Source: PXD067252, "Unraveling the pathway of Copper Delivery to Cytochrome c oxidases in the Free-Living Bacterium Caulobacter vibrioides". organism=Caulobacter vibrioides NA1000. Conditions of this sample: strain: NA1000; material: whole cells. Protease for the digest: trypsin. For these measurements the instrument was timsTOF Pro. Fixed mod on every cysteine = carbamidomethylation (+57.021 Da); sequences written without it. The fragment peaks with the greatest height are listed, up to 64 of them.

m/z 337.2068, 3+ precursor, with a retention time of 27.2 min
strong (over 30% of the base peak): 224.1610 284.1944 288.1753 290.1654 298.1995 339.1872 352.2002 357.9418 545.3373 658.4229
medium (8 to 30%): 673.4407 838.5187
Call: TIHIAVVTR (85%); or none of these (15%)
Theoretical neutral mass: 1008.6080 Da
Cleavages seen: 2 of 8
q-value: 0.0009
From protein: ABC-type transporter, permease component (CCNA_02172, A0A0H3C964)
Position in protein: 191-199
Organism: Caulobacter vibrioides
Stretches of unproven order: T1-H3, A5-R9
Peak assignments:
284.19,internal IAV
352.20,b3
545.34,y5
658.42,y6